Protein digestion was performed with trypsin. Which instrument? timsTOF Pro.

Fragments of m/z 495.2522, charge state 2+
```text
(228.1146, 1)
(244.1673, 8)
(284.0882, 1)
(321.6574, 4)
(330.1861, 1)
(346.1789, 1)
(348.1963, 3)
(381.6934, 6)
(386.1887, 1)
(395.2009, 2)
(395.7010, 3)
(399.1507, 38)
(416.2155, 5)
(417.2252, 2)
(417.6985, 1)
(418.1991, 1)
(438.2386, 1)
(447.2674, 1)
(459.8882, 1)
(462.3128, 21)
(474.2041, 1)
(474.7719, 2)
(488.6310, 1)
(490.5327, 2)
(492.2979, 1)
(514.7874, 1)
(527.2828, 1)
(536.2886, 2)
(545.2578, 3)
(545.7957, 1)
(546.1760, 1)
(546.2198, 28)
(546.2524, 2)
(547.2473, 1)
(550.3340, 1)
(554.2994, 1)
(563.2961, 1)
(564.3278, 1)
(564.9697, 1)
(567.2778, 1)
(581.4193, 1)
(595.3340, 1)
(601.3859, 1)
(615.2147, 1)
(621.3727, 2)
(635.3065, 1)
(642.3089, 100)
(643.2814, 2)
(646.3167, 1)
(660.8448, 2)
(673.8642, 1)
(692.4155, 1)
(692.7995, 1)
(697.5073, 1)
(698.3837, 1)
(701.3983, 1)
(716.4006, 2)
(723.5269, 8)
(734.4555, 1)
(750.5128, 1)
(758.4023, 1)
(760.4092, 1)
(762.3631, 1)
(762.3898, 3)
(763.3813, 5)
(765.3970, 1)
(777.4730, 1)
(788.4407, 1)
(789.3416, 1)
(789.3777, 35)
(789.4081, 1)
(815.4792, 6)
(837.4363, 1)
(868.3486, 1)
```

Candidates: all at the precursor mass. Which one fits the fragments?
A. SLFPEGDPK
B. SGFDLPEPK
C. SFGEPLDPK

SLFPEGDPK, labeled A. Matching b and y ions: 7 for A, 2 for B and 2 for C.

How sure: 0.98
Assignments: 244.1673 is y(2), 416.2155 is y(4), 545.2578 is y(5), 642.3089 is y(6), 321.6574 is y(6)(2+), 789.3777 is y(7), 348.1963 is b(3), 386.1887 is y(7)-H2O(2+), 330.1861 is b(3)-H2O, 399.1507 is int PEGD